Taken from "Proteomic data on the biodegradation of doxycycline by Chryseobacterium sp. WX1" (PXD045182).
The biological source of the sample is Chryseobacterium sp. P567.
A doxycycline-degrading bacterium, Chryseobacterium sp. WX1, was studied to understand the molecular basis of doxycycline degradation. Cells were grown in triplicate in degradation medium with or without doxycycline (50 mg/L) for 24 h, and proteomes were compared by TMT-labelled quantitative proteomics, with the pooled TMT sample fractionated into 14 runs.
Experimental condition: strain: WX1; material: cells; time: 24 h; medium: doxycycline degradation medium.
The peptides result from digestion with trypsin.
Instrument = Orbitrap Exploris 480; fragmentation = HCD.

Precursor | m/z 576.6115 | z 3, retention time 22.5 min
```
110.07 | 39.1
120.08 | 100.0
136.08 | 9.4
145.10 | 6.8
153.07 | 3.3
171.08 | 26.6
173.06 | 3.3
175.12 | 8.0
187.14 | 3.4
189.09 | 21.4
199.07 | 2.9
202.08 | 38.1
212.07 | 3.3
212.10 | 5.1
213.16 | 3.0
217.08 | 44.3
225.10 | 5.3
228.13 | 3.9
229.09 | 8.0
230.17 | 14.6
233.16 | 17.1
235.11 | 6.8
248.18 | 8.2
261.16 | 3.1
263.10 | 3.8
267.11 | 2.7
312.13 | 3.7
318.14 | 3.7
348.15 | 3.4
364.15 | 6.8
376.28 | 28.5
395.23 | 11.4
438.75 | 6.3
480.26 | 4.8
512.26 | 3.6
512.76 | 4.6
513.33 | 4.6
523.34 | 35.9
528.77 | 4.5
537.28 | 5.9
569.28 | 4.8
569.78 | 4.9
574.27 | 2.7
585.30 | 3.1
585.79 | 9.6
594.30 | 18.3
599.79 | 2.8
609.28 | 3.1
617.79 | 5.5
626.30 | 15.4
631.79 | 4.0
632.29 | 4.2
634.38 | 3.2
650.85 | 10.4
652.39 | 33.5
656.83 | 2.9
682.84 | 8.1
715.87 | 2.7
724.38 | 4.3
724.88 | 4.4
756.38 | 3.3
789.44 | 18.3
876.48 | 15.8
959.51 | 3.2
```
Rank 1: TDFINNM[Oxidation]SHEFK[TMT6plex]
Estimated confidence: very high
Formula: C73[13C]4H115N18[15N]O24S
Theoretical neutral mass: 1726.8188 Da
Precursor error: -3.5 ppm
Bond coverage: 10 of 11
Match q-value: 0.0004
Measured neutral mass: 1726.813 Da
Order taken from the database: T1-D2
Fragment matches:
```
110.07 | 39.1 [H immonium]
120.08 | 100.0 [F immonium]
136.08 | 9.4 [n/a]
145.10 | 6.8 [n/a]
153.07 | 3.3 [n/a]
171.08 | 26.6 [n/a]
173.06 | 3.3 [n/a]
175.12 | 8.0 [n/a]
187.14 | 3.4 [n/a]
189.09 | 21.4 [a2]
199.07 | 2.9 [b2-H2O]
202.08 | 38.1 [n/a]
212.07 | 3.3 [n/a]
212.10 | 5.1 [n/a]
213.16 | 3.0 [n/a]
217.08 | 44.3 [b2]
225.10 | 5.3 [internal-SH]
228.13 | 3.9 [internal-IN]
229.09 | 8.0 [internal-NN]
230.17 | 14.6 [cleaved tag]
233.16 | 17.1 [internal-FI-CO]
235.11 | 6.8 [internal-DF-CO]
248.18 | 8.2 [n/a]
261.16 | 3.1 [internal-FI]
263.10 | 3.8 [internal-DF]
267.11 | 2.7 [internal-HE]
312.13 | 3.7 [n/a]
318.14 | 3.7 [n/a]
348.15 | 3.4 [n/a]
364.15 | 6.8 [b3]
376.28 | 28.5 [y1]
395.23 | 11.4 [y4²⁺]
438.75 | 6.3 [y5²⁺]
480.26 | 4.8 [y6-CH4SO²⁺]
512.26 | 3.6 [y6²⁺]
512.76 | 4.6 [y6²⁺+i]
513.33 | 4.6 [n/a]
523.34 | 35.9 [y2]
528.77 | 4.5 [n/a]
537.28 | 5.9 [y7-CH4SO²⁺]
569.28 | 4.8 [y7²⁺]
569.78 | 4.9 [y7²⁺+i]
574.27 | 2.7 [n/a]
585.30 | 3.1 [n/a]
585.79 | 9.6 [n/a]
594.30 | 18.3 [y8-CH4SO²⁺]
599.79 | 2.8 [n/a]
609.28 | 3.1 [n/a]
617.79 | 5.5 [y8-NH3²⁺]
626.30 | 15.4 [y8²⁺]
631.79 | 4.0 [n/a]
632.29 | 4.2 [n/a]
634.38 | 3.2 [y3-H2O]
650.85 | 10.4 [y9-CH4SO²⁺]
652.39 | 33.5 [y3]
656.83 | 2.9 [n/a]
682.84 | 8.1 [y9²⁺]
715.87 | 2.7 [n/a]
724.38 | 4.3 [y10-CH4SO²⁺]
724.88 | 4.4 [y10-CH4SO²⁺+i]
756.38 | 3.3 [y10²⁺]
789.44 | 18.3 [y4]
876.48 | 15.8 [y5]
959.51 | 3.2 [y6-CH4SO]
```